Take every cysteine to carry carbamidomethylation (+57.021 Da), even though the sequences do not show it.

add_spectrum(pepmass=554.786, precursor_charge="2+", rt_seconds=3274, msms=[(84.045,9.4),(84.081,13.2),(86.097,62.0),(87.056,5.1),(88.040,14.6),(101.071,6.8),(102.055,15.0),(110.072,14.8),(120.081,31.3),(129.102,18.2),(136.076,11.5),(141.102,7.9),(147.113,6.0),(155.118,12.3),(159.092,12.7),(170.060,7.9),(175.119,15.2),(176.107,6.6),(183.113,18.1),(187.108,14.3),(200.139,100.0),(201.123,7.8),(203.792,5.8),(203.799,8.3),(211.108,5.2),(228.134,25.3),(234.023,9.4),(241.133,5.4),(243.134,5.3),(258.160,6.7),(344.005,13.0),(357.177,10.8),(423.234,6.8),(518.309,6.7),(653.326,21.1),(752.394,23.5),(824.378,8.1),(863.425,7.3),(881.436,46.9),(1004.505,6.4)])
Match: NIEVTETFR, probability 99%
Modified residues: none
Chemical formula: C48H77N13O17
Calculated mass: 1107.5560 Da
Share of listed intensity explained: 66%
Bonds covered: 5 of 8
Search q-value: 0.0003
Observed mass: 1107.557 Da
Labelled peaks:
imm E-H2O	84.045
imm L/I	86.097
a1	87.056
imm E	102.055
imm F	120.081
y1	175.119
VT-H2O internal	183.113
a2	200.139
VT internal	201.123
b2-NH3	211.108
b2	228.134
IE internal	243.134
b3	357.177
y3	423.234
y5	653.326
y6	752.394
y7-H2O	863.425
y7	881.436

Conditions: Protease: trypsin. Spectrometer: Q Exactive.